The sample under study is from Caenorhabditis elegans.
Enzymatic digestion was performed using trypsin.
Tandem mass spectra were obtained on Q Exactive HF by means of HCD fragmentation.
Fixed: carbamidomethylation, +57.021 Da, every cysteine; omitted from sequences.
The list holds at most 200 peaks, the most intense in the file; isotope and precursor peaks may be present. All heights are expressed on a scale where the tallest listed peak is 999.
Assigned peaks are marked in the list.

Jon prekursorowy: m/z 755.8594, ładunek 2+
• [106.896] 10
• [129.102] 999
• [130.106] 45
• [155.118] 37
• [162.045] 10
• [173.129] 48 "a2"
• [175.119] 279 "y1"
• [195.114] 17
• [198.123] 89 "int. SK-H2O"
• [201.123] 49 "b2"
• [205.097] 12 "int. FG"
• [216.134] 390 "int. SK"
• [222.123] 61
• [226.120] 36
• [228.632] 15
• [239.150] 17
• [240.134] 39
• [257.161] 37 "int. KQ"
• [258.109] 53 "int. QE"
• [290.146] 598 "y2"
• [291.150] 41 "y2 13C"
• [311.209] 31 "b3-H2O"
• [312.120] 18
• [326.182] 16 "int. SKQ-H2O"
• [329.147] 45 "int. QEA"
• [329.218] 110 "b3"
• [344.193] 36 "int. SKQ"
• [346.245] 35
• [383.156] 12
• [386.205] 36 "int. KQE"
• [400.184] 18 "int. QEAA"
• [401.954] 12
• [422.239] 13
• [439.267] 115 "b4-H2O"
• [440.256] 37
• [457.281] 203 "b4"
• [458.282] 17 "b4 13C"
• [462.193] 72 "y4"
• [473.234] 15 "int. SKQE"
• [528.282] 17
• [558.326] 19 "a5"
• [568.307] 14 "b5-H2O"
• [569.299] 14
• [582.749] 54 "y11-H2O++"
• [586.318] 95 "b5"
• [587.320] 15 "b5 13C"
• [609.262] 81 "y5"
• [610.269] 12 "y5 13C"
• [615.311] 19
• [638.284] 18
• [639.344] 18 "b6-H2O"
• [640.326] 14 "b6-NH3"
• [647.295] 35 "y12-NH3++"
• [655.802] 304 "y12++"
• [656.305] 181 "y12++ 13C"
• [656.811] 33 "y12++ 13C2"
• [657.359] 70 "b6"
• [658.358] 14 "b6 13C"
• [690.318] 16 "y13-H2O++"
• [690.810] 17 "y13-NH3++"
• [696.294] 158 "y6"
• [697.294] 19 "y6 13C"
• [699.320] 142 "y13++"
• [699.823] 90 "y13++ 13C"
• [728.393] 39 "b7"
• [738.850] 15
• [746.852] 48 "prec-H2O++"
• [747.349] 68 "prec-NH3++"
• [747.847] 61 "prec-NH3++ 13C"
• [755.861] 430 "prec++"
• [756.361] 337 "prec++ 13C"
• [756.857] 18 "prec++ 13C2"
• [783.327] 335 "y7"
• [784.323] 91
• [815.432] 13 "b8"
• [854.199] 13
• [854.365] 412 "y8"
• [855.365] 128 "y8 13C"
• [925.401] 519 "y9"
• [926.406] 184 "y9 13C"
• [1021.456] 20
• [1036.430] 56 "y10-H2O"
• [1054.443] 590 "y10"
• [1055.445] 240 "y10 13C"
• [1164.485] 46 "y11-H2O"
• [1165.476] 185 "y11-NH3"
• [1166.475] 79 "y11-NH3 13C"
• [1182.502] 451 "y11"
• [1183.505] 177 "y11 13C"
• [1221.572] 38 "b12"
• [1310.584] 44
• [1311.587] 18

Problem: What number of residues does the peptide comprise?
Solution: 14 amino acid residues.

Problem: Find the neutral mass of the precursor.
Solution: In daltons, 1509.704, from (m/z − 1.00728) × 2.

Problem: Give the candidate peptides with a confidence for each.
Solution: LSKQEAASSFGDDR (prob. 99%)

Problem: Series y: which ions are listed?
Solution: y1, y2, y4, y5, y6, y7, y8, y9, y10, y11, y12 and y13.

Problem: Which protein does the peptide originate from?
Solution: Propionyl-CoA carboxylase alpha chain, mitochondrial (pcca-1, Q19842), residues 230 to 243.

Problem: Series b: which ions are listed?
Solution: b2, b3, b4, b5, b6, b7, b8 and b12.

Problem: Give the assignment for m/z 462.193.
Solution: At m/z 462.193: y4, corresponding to the last 4 residues (GDDR), charge 1+.